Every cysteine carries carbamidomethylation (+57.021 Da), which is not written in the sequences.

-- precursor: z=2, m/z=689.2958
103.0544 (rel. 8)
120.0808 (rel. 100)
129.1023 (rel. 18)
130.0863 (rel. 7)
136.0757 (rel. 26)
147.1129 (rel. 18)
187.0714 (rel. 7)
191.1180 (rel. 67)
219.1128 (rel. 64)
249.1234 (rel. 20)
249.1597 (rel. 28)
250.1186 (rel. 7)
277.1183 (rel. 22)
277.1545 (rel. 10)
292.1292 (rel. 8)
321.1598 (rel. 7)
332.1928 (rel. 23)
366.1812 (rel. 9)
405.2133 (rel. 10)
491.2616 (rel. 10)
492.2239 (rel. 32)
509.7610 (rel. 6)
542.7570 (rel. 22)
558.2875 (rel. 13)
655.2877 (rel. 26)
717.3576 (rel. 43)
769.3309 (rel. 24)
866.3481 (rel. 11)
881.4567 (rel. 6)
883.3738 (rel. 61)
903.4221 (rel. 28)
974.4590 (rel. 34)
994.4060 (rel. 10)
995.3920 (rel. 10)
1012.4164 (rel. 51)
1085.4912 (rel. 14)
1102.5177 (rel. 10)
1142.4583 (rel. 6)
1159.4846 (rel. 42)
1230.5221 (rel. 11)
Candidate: FAFENNYCGQK 99%
PTMs: only the fixed ones
Formula: C61H84N16O19S
Calculated monoisotopic mass: 1376.5819 Da
Mass error: -3.5 ppm
Share of listed intensity explained: 71%
Bonds covered: 9 of 10
Protein match: Glutamyl-tRNA reductase (hemA, A0AA86ALY6)
Species: Sulfurospirillum multivorans
Stretches of unproven order: G9-Q10
Fragment assignments:
120.0808 → immonium F
129.1023 → y1-H2O
130.0863 → y1-NH3
136.0757 → immonium Y
147.1129 → y1
191.1180 → a2
219.1128 → b2
249.1234 → internal FE-CO
277.1183 → internal FE
332.1928 → y3
366.1812 → b3
492.2239 → y4
655.2877 → y5
769.3309 → y6
866.3481 → y7-NH3
883.3738 → y7
994.4060 → y8-H2O
995.3920 → y8-NH3
1012.4164 → y8
1142.4583 → y9-NH3
1159.4846 → y9
1230.5221 → y10
Looks chimeric with: LYQAGEPEWASK, 2+, precursor 689.84. Ions: b2 277.1545, b3 405.2133, y4 491.2616, y6 717.3576, y8 903.4221, y9 974.4590, y10 1102.5177

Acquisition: The study's record names Sulfurospirillum multivorans and Sulfurospirillum cavolei NBRC 109482. Proteolysis was carried out with trypsin. Instrument: Orbitrap Fusion, HCD.